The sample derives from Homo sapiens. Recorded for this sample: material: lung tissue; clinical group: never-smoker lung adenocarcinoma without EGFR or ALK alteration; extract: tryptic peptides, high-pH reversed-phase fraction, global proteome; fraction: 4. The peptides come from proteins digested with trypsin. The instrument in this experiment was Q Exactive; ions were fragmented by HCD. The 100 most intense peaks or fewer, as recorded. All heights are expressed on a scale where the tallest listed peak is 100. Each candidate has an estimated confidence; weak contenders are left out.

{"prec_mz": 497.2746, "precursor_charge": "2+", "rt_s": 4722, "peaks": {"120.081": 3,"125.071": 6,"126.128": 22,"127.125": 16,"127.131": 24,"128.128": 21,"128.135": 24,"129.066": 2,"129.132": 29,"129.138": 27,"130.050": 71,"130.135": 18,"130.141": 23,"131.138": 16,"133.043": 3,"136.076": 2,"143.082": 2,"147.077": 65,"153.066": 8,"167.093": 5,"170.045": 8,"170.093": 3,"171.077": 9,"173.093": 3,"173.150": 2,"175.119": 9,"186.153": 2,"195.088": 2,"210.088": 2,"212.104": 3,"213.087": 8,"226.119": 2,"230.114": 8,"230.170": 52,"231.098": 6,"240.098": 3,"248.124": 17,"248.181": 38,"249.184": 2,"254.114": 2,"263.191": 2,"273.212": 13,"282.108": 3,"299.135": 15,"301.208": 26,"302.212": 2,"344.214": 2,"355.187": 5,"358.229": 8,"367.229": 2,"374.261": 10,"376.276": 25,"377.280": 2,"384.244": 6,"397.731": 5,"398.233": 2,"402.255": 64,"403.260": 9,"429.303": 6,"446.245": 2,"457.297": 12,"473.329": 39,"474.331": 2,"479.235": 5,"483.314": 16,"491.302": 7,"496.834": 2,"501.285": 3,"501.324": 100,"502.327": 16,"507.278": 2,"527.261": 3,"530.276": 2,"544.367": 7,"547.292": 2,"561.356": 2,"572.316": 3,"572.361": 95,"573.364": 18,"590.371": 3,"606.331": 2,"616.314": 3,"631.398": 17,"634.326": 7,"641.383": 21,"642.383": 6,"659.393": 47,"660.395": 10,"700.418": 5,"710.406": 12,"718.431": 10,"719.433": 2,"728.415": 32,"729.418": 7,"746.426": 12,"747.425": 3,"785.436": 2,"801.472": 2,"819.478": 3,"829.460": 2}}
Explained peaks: 501.324 b_3, 572.361 b_4, 147.077 y_1, 402.255 b_2, 230.170 tag ion, 659.393 b_5, 473.329 a_3, 728.415 b_6-H2O, 129.132 reporter ion, 129.138 reporter ion, 301.208 b_1, 128.135 reporter ion, 127.131 reporter ion, 130.141 reporter ion, 126.128 reporter ion, 641.383 b_5-H2O, 128.128 reporter ion, 130.135 reporter ion, 573.364 b_4 isotope, 248.124 y_2, 631.398 a_5, 502.327 b_3 isotope, 131.138 reporter ion, 483.314 b_3-H2O, 127.125 reporter ion, 273.212 a_1, 746.426 b_6, 374.261 a_2, 718.431 a_6, 660.395 b_5 isotope, 403.260 b_2 isotope, 230.114 y_2-H2O, 544.367 a_4, 729.418 b_6-H2O isotope, 384.244 b_2-H2O, 642.383 b_5-H2O isotope, 231.098 y_2-NH3, 747.425 b_6 isotope, 302.212 b_1 isotope, 829.460 b_7-H2O, 719.433 a_6 isotope, 474.331 a_3 isotope, 129.066 y_1-H2O
Hits:
1) [+229.1629]-ATVASSTQ [0.99]
Modifications: a TMT 6/10/11-plex tag on the N-terminus
Formula: C38[13C]4H73N10[15N]O16
Matched intensity: 73%
Bond coverage: 7 of 7
From protein: Septin-9 (SEPTIN9, Q9UHD8)
Residues: 54-61
Species: Homo sapiens
Precursor neutral mass: 992.535 Da
Cleavage: one end was not made by the enzyme
Residues the ladder does not order: none